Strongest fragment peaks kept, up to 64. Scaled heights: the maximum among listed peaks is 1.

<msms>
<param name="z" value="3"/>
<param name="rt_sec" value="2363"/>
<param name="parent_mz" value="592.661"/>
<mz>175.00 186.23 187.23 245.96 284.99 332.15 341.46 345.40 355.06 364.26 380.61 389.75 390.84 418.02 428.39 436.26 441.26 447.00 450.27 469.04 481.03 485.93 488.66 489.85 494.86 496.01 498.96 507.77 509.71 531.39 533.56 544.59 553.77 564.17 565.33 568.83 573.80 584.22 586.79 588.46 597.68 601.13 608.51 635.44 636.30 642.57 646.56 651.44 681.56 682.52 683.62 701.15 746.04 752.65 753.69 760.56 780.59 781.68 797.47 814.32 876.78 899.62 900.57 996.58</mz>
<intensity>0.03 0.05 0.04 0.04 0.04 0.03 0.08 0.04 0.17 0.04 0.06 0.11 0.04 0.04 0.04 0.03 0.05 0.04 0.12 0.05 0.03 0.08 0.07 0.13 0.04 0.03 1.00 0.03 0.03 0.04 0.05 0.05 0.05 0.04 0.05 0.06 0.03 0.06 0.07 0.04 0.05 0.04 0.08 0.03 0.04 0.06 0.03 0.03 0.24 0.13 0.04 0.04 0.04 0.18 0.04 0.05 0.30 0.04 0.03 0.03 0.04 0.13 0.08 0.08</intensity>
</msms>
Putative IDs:
1. SGRPVIAVPPGHTGFAGR, highly likely
Mods: none
Molecular formula: C79H126N26O21
Bond coverage: 6 of 17
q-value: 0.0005
Peak assignments:
y10(2+)	498.96
b8	780.59
b7	681.56
a8	752.65
y10-H2O(2+)	489.85
b7 13C	682.52
y9	899.62
y4 or y9(2+)	450.27
y12(3+)	389.75
y6	608.51
y10	996.58
y9 13C	900.57
b8 13C	781.68
b13(2+)	635.44

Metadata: Sample source (organism): Methylorubrum extorquens PA1. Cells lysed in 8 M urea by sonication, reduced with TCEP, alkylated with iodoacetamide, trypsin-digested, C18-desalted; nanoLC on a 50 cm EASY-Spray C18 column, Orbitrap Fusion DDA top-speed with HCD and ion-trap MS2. Conditions of this sample: strain: PA1; material: bacterial cells. Cleavage enzyme: trypsin. These are HCD spectra acquired on Orbitrap Fusion. MS2 resolution: low (0.5 m/z tolerance).